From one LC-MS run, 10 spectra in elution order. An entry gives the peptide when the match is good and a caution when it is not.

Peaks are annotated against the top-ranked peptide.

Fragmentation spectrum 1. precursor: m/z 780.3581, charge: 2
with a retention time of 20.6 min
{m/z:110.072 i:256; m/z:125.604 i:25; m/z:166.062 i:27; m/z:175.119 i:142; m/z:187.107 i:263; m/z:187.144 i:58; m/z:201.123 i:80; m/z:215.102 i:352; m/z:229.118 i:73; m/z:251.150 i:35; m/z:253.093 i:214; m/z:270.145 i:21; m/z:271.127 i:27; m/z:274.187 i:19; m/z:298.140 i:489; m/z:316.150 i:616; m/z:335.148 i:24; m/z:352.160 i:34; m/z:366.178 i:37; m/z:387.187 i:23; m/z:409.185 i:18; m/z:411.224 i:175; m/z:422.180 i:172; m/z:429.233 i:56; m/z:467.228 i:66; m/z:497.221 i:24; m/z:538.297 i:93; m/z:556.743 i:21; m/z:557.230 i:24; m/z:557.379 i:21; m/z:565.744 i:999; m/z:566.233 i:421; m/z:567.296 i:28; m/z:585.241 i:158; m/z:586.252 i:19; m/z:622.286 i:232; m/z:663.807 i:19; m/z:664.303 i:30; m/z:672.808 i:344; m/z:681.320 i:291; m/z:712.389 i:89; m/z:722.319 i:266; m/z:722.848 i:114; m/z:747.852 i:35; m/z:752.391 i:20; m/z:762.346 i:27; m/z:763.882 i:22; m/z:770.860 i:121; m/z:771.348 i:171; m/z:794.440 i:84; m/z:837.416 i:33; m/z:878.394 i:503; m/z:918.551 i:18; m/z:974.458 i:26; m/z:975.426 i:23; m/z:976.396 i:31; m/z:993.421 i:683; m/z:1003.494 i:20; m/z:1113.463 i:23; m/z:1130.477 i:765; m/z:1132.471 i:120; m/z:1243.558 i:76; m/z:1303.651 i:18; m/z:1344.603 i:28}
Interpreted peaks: 110.072 (immonium H), 175.119 (y1), 187.107 (a2), 201.123 (int VT), 215.102 (b2), 251.150 (int IH), 253.093 (int HD), 298.140 (b3-H2O), 316.150 (b3), 335.148 (y2), 352.160 (int HDV), 366.178 (int IHD), 409.185 (int HDVG), 411.224 (b4-H2O), 422.180 (y3), 429.233 (b4), 556.743 (y9-H2O^2), 557.230 (y9-NH3^2), 565.744 (y9^2), 585.241 (y4), 622.286 (y10^2), 663.807 (y11-H2O^2), 664.303 (y11-NH3^2), 672.808 (y11^2), 681.320 (b6), 770.860 (prec-H2O^2), 771.348 (prec-NH3^2), 837.416 (b8), 878.394 (y7), 974.458 (b9), 976.396 (y8-NH3), 993.421 (y8), 1113.463 (y9-NH3), 1130.477 (y9), 1243.558 (y10), 1344.603 (y11)
Match: DVTIHDVGHYSC[Carbamidomethyl]R picked at isotope +1
ID confidence: high
PTMs: carbamidomethylation on C12
Chemical formula: C65H99N21O22S
Intensity explained: 81%
Protein match: Titin (PSYICH_LOCUS13344, A0A9P0D1M7)
Location: 933-945
Organism: Psylliodes chrysocephalus

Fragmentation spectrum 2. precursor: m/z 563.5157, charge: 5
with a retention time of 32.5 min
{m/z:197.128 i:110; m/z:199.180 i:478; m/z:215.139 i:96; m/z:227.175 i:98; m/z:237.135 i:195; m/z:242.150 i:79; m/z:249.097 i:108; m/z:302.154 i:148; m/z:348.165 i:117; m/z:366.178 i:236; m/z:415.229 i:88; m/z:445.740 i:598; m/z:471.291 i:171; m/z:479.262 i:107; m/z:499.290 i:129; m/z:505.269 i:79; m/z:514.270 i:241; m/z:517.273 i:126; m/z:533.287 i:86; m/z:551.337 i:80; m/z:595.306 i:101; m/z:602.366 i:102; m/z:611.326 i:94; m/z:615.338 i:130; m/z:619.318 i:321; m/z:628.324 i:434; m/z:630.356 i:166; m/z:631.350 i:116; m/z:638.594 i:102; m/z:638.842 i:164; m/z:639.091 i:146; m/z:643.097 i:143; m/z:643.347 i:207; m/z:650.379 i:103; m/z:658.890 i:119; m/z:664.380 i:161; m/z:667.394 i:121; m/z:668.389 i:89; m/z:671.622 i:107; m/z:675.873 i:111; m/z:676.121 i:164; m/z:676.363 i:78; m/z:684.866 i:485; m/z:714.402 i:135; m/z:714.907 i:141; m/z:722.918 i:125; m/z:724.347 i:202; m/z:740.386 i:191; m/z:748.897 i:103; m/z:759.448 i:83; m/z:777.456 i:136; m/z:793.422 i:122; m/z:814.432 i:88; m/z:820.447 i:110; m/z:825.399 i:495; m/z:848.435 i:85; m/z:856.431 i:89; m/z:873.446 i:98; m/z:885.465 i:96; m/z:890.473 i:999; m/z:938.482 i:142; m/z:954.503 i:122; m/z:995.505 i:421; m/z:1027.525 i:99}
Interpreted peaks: 197.128 (int PV), 199.180 (a2), 215.139 (int TI), 227.175 (b2), 237.135 (int VH), 242.150 (int LQ), 348.165 (int EVH-H2O), 366.178 (int EVH), 445.740 (y7^2), 479.262 (int IEVH), 514.270 (y8^2), 517.273 (y4), 551.337 (b10^2), 619.318 (y10-H2O^2), 628.324 (y10^2), 630.356 (y5), 650.379 (b12-NH3^2), 658.890 (b12^2), 664.380 (b6), 684.866 (y11^2), 714.402 (b13-NH3^2), 714.907 (b13-NH3^2+i), 722.918 (b13^2), 740.386 (y12-NH3^2), 748.897 (y12^2), 759.448 (b7-H2O), 777.456 (b7), 793.422 (y6), 873.446 (y7-NH3), 890.473 (y7), 954.503 (y16^2), 1027.525 (y8)
Match: LLQHATIKPVTNQIEVHPYLNQQK picked at isotope +1
ID confidence: high
PTMs: none
Chemical formula: C127H206N36O36
Intensity explained: 60%
Protein match: NADP-dependent oxidoreductase domain-containing protein (PSYICH_LOCUS6027, A0A9P0CJZ4)
Location: 172-195
Organism: Psylliodes chrysocephalus

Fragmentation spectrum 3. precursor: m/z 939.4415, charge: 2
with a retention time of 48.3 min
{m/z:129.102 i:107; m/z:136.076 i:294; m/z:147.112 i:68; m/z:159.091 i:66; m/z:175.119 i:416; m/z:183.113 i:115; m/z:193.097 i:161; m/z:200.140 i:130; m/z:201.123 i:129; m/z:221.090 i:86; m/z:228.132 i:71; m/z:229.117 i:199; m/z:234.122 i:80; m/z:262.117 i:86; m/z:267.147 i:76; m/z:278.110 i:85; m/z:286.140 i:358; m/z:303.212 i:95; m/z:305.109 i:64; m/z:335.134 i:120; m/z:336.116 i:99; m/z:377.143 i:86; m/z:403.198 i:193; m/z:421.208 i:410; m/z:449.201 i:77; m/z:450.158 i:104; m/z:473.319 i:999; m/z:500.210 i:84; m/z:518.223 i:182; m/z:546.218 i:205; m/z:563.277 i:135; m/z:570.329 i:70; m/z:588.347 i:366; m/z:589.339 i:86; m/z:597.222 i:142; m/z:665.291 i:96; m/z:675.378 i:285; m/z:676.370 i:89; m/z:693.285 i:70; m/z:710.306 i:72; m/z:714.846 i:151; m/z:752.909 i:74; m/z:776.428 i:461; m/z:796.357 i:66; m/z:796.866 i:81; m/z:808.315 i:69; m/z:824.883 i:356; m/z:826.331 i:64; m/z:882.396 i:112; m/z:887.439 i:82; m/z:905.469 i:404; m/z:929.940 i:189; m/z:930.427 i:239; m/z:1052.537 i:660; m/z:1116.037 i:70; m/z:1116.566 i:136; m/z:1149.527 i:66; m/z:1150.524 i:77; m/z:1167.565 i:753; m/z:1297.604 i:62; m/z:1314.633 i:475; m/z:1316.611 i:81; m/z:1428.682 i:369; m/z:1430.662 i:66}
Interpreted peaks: 136.076 (immonium Y), 175.119 (y1), 193.097 (int GY-CO), 201.123 (a2), 221.090 (int GY), 229.117 (b2), 234.122 (int NF-CO), 262.117 (int NF), 286.140 (b3), 303.212 (y2), 335.134 (int GYN), 377.143 (int NFD), 421.208 (a4), 449.201 (b4), 473.319 (y4), 546.218 (b5-NH3), 588.347 (y5), 675.378 (y6), 693.285 (b6-NH3), 714.846 (y12^2), 776.428 (y7), 808.315 (b7-NH3), 824.883 (y14^2), 882.396 (y15^2), 905.469 (y8), 929.940 (prec-H2O^2), 930.427 (prec-NH3^2), 1052.537 (y9), 1167.565 (y10), 1297.604 (y11-NH3), 1314.633 (y11), 1428.682 (y12)
Match: LDGYNFDFETSN[Deamidated]GIKR picked at isotope +1
ID confidence: medium

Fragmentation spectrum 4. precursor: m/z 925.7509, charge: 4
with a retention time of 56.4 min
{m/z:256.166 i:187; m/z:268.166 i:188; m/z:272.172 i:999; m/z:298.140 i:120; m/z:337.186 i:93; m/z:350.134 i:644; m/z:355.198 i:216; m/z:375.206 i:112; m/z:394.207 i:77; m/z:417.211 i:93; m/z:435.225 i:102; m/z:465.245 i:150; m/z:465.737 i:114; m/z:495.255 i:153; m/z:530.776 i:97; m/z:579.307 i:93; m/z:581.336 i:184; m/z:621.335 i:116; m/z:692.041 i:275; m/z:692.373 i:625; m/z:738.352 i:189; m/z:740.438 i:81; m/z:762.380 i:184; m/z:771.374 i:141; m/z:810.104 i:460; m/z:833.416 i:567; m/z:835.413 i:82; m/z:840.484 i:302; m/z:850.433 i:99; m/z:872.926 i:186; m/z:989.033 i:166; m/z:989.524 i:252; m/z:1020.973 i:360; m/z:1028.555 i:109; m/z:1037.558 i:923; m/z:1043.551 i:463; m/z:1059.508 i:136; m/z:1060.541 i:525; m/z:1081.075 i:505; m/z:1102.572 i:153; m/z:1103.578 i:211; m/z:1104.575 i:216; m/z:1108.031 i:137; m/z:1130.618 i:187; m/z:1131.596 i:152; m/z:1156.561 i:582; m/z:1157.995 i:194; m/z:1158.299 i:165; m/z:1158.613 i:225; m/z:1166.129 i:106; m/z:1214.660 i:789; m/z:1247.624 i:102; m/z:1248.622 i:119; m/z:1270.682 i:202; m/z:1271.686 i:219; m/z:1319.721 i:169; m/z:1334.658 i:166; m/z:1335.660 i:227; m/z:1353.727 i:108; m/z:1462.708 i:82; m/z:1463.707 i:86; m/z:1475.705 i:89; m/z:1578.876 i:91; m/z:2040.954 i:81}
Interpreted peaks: 268.166 (int PAV), 298.140 (int APE), 355.198 (int PAVS), 394.207 (int QPPA), 465.245 (int PPAQA), 579.307 (y11^2), 621.335 (b6), 692.041 (y20^3), 692.373 (b7), 810.104 (y24^3), 840.484 (y8), 989.033 (y19^2), 1028.555 (y10), 1037.558 (y20^2), 1060.541 (b11), 1081.075 (y21^2), 1130.618 (y22^2), 1166.129 (y23^2), 1214.660 (y24^2), 1270.682 (b13), 1271.686 (b13+i), 1319.721 (y26^2), 1353.727 (y13), 1578.876 (y15)
Match: VQPPAQAPEAAPLPAVSPPTEAPKPVESTPPSEGLIK picked at isotope +2
ID confidence: fairly high
PTMs: none
Chemical formula: C167H269N41O53
Intensity explained: 44%
Protein match: Glycogenin (PSYICH_LOCUS4187, A0A9P0CGW5)
Location: 483-519
Organism: Psylliodes chrysocephalus

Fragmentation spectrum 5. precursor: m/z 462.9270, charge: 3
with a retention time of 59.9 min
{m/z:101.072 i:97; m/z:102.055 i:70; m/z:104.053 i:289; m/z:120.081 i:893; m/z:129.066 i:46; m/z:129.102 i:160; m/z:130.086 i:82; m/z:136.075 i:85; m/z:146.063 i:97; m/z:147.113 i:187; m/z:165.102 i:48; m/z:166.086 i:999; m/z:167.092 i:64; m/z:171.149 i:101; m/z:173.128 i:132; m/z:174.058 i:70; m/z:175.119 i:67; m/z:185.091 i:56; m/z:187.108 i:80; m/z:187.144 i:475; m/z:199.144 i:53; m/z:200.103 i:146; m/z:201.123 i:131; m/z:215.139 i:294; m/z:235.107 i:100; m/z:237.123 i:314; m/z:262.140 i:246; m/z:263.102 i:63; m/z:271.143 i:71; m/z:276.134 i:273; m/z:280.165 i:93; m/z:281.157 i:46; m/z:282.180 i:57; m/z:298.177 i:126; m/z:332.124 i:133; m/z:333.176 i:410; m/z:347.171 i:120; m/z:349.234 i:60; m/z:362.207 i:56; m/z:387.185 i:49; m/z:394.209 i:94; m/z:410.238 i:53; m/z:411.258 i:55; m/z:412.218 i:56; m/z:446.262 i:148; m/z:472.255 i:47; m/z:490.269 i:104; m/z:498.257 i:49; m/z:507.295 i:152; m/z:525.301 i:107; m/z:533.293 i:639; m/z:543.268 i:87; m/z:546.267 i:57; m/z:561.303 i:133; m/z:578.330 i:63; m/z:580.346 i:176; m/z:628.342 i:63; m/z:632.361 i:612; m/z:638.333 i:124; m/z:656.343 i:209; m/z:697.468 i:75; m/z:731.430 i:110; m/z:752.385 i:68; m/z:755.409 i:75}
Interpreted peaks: 104.053 (immonium M), 129.102 (y1-H2O), 130.086 (y1-NH3), 147.113 (y1), 167.092 (y3^2), 185.091 (b2), 262.140 (y2), 280.165 (b3-H2O), 298.177 (b3), 333.176 (y3), 387.185 (int SIAD), 411.258 (b4), 446.262 (y4), 507.295 (b6-H2O), 525.301 (b6), 533.293 (y5), 632.361 (y6), 638.333 (b7-H2O), 656.343 (b7), 731.430 (y7), 755.409 (b8)
Match: PSIIGGMVVSIADK
ID confidence: high
PTMs: none
Chemical formula: C61H107N15O19S
Intensity explained: 39%
Protein match: Oligomycin sensitivity conferral protein (PSYICH_LOCUS4849, A0A9P0CPJ2)
Location: 175-188
Organism: Psylliodes chrysocephalus
Peptide ends: one end was not made by the enzyme

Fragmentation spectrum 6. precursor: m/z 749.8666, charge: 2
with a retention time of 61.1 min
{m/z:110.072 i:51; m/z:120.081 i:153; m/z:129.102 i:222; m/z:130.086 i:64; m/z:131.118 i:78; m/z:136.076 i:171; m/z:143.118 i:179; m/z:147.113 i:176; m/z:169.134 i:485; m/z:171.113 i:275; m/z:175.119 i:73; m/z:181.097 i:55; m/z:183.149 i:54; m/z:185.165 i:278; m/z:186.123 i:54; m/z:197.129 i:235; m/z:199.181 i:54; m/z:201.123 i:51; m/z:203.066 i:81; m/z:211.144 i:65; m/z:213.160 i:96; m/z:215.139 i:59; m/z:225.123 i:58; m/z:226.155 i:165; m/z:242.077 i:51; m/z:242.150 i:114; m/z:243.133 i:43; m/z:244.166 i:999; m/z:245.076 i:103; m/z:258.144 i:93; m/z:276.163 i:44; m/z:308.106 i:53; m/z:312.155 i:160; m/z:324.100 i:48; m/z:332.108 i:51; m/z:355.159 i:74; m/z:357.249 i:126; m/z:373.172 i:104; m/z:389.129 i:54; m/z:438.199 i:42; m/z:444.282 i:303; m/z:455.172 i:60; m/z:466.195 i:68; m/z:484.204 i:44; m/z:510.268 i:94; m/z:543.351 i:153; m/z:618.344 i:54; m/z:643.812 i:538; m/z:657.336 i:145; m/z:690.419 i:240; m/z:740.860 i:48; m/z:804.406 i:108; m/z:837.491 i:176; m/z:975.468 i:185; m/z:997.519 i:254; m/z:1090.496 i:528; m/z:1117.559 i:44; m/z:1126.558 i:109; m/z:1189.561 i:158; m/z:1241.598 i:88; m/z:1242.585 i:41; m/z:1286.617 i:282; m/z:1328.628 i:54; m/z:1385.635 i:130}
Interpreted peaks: 120.081 (immonium F), 129.102 (y1-H2O), 130.086 (y1-NH3), 143.118 (a2), 147.113 (y1), 171.113 (b2), 183.149 (int LP-CO), 201.123 (int SL), 203.066 (int SD), 211.144 (int LP), 226.155 (y2-H2O), 244.166 (y2), 245.076 (int DE), 258.144 (b3), 308.106 (int C[Carbamidomethyl]F), 332.108 (int SDE), 355.159 (b4-H2O), 357.249 (y3), 373.172 (b4), 389.129 (int GSDE), 444.282 (y4), 455.172 (int C[Carbamidomethyl]FF), 484.204 (b5-H2O), 543.351 (y5), 690.419 (y6), 740.860 (prec-H2O^2), 837.491 (y7), 997.519 (y8), 1126.558 (y9), 1241.598 (y10), 1328.628 (y11), 1385.635 (y12)
Match: LGSDEC[Carbamidomethyl]FFVSLPK
ID confidence: medium

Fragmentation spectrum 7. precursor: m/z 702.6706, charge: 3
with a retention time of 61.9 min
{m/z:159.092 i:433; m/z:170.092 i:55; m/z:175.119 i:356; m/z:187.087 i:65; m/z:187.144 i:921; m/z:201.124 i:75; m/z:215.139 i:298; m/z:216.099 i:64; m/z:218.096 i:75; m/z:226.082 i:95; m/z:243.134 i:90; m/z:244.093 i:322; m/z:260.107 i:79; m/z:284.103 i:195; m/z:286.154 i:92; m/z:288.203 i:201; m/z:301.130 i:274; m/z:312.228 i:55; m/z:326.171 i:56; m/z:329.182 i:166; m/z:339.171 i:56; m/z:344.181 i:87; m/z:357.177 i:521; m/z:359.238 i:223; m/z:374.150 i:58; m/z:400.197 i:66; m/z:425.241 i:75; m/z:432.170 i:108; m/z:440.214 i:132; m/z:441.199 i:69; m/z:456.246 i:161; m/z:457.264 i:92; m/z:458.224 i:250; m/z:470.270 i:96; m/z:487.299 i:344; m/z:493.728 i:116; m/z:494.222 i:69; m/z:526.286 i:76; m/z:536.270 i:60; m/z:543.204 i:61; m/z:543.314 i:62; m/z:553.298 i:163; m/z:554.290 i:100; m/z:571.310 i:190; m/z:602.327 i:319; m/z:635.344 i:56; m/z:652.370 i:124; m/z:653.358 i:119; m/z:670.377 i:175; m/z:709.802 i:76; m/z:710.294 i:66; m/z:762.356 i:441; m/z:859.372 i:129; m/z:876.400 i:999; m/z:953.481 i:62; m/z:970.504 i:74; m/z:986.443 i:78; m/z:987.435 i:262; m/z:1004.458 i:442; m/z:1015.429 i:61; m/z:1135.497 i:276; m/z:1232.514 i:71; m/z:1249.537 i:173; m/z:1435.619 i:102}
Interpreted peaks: 159.092 (immonium W), 175.119 (y1), 187.144 (a2), 215.139 (b2), 216.099 (int NE-CO), 226.082 (int NE-H2O), 243.134 (int EL), 244.093 (int NE), 260.107 (int MQ), 286.154 (int VW), 288.203 (y2), 301.130 (int WN), 329.182 (b3), 357.177 (int LNE), 359.238 (y3), 374.150 (int NMQ), 400.197 (int VWN), 432.170 (int WNM), 440.214 (b4-H2O), 441.199 (b4-NH3), 456.246 (int NELV), 458.224 (b4), 470.270 (y4-NH3), 487.299 (y4), 493.728 (y8-H2O^2), 494.222 (y8-NH3^2), 543.314 (a5), 553.298 (b5-H2O), 571.310 (b5), 602.327 (y5), 652.370 (b6-H2O), 670.377 (b6), 709.802 (y11-NH3^2), 762.356 (y6), 859.372 (y7-NH3), 876.400 (y7), 953.481 (b8-NH3), 970.504 (b8), 986.443 (y8-H2O), 987.435 (y8-NH3), 1004.458 (y8), 1135.497 (y9), 1232.514 (y10-NH3), 1249.537 (y10), 1435.619 (y11)
Match: TLNELVWNMQNC[Carbamidomethyl]DQALR picked at isotope +1
ID confidence: high
PTMs: carbamidomethylation on C12
Chemical formula: C88H141N27O29S2
Intensity explained: 87%
Protein match: C-type lectin domain-containing protein (PSYICH_LOCUS13351, A0A9P0D7W0)
Location: 127-143
Organism: Psylliodes chrysocephalus

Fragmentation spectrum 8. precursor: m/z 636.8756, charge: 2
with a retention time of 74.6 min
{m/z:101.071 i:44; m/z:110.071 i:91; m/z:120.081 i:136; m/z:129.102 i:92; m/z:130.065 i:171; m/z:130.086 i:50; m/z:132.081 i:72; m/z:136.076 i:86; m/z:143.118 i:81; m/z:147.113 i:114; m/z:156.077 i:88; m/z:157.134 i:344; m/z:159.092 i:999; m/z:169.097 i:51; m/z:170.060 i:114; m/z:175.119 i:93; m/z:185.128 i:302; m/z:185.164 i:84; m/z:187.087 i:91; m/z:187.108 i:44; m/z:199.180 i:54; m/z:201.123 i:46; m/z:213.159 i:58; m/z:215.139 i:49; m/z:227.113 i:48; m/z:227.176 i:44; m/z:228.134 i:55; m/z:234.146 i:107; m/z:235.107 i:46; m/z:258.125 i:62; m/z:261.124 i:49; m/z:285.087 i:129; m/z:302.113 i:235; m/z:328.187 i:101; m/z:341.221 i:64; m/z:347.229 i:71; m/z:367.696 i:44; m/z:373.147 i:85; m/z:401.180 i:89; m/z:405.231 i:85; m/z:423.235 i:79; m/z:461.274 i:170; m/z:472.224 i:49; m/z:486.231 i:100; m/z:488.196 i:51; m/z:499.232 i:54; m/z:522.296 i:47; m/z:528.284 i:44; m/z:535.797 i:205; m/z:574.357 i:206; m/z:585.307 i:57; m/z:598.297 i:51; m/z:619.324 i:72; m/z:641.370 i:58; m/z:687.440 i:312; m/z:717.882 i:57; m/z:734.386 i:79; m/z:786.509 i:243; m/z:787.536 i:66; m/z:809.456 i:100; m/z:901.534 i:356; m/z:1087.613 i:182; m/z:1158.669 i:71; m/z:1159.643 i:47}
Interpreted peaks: 129.102 (y1-H2O), 130.086 (y1-NH3), 147.113 (y1), 157.134 (a2), 159.092 (immonium W), 185.128 (b2), 185.164 (int VI-CO), 199.180 (int II-CO), 201.123 (int LS), 213.159 (int VI), 227.176 (int II), 228.134 (int IN), 234.146 (y2), 258.125 (int AW), 302.113 (int WD), 328.187 (int DVI), 341.221 (int IIN), 347.229 (y3), 401.180 (int WDV), 461.274 (y4), 486.231 (b4), 535.797 (y9-NH3^2), 574.357 (y5), 585.307 (b5), 687.440 (y6), 786.509 (y7), 901.534 (y8), 1087.613 (y9)
Match: LAWDVIINLSK picked at isotope +1
ID confidence: high
PTMs: none
Chemical formula: C60H98N14O16
Intensity explained: 65%
Protein match: Lysosomal Pro-X carboxypeptidase (PSYICH_LOCUS8405, A0A9P0CZA1)
Location: 226-236
Organism: Psylliodes chrysocephalus

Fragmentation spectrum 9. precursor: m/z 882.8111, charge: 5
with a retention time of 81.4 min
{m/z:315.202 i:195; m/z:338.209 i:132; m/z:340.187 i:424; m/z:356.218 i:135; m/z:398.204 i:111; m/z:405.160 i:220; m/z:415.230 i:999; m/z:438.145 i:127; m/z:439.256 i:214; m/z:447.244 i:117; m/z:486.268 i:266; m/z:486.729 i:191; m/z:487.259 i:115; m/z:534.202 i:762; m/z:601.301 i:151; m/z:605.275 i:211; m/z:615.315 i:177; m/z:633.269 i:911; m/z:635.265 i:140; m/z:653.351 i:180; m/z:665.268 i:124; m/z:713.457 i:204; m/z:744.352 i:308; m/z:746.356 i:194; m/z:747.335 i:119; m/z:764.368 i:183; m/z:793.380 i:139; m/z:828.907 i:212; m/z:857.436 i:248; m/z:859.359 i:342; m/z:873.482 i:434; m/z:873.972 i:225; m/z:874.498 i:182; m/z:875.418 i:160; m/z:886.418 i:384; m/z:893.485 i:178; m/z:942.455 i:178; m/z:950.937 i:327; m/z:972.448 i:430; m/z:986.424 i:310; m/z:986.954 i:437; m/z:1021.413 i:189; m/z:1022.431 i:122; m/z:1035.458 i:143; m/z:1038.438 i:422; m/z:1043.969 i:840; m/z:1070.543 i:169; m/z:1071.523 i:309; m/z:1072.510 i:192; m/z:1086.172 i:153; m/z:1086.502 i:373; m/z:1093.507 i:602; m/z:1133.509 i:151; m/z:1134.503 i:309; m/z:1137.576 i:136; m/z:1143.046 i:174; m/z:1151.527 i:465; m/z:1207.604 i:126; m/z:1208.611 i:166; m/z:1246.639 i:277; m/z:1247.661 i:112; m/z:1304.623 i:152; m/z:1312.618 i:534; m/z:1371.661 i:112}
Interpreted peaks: 338.209 (b3-H2O), 340.187 (int PEL), 356.218 (b3), 398.204 (y4-NH3), 405.160 (int PC[Carbamidomethyl]F), 415.230 (y4), 438.145 (int NYC[Carbamidomethyl]), 439.256 (int VPEL), 486.268 (y5), 487.259 (b4), 534.202 (int PC[Carbamidomethyl]FE), 601.301 (b5), 615.315 (y6), 633.269 (int PC[Carbamidomethyl]FEV), 653.351 (int PELVVD), 744.352 (y7), 746.356 (b6-H2O), 747.335 (b6-NH3), 764.368 (b6), 793.380 (y14^2), 828.907 (y15^2), 857.436 (y8), 875.418 (y24^3), 886.418 (y16^2), 950.937 (y17^2), 1021.413 (b8-NH3), 1035.458 (y19-NH3^2), 1038.438 (b8), 1043.969 (y19^2), 1070.543 (y10), 1086.172 (y29^3), 1086.502 (y29^3+i), 1093.507 (y20^2), 1133.509 (b9-H2O), 1134.503 (b9-NH3), 1143.046 (y21^2), 1151.527 (b9), 1207.604 (y11), 1208.611 (y11+i), 1312.618 (y24^2)
Match: EILMNYC[Carbamidomethyl]NIPC[Carbamidomethyl]FEVPELVVDAEDANTYHNVIEEAPGNK picked at isotope +3
ID confidence: high
PTMs: carbamidomethylation on C7 and carbamidomethylation on C11
Chemical formula: C192H292N48O65S3
Intensity explained: 69%
Protein match: NADH dehydrogenase [ubiquinone] 1 alpha subcomplex subunit 10, mitochondrial (PSYICH_LOCUS6308, A0A9P0CRQ9)
Location: 336-373
Organism: Psylliodes chrysocephalus

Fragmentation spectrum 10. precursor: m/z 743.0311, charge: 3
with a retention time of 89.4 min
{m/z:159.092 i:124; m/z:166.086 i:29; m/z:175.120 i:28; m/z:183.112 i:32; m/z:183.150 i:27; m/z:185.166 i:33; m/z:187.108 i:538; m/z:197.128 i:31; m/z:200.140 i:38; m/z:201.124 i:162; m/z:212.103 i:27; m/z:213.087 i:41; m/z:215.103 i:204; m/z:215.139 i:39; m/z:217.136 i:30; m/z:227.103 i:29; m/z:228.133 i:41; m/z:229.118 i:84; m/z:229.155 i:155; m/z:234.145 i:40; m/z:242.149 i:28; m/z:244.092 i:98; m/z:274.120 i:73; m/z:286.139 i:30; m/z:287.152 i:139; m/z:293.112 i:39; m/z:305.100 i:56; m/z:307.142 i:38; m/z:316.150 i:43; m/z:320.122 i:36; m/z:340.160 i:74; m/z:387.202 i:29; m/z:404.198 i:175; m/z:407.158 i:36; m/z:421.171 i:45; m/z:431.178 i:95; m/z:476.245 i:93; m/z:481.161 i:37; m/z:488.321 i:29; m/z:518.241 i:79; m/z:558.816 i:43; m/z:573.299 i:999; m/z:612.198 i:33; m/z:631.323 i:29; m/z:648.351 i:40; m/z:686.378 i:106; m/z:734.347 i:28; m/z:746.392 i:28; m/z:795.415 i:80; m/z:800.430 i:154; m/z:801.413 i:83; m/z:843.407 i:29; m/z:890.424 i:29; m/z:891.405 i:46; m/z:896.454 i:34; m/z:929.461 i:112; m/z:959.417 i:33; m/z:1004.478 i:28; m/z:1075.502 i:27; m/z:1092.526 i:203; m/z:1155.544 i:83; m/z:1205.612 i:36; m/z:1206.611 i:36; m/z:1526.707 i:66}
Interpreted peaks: 159.092 (immonium W), 183.112 (int VT-H2O), 187.108 (a2), 200.140 (int NL-CO), 201.124 (int VT), 212.103 (int PGG), 215.103 (b2), 228.133 (int NL), 234.145 (y2), 244.092 (int EN), 274.120 (int SW), 287.152 (y6^2), 293.112 (int YE), 316.150 (b3), 320.122 (int DFG), 340.160 (int PGGQ), 387.202 (int LSW), 407.158 (int YEN), 421.171 (int TDFG), 431.178 (b4), 476.245 (y5), 573.299 (y6), 686.378 (y7), 800.430 (y8), 929.461 (y9), 1075.502 (y10-NH3), 1092.526 (y10), 1205.612 (y11), 1206.611 (y11+i)
Match: DVTDFGLSWLYENLPGGQSK picked at isotope +1
ID confidence: high
PTMs: none
Chemical formula: C101H148N24O33
Intensity explained: 68%
Protein match: Hemocytin (PSYICH_LOCUS1148, A0A9P0CE68)
Location: 3602-3621
Organism: Psylliodes chrysocephalus

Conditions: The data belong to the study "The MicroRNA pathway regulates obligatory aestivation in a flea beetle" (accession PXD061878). The sample comes from Psylliodes chrysocephalus. Experimental condition: material: whole body, adult females (pool of 4). Enzymatic digestion was performed using trypsin. Tandem mass spectra were obtained on Q Exactive by means of HCD fragmentation.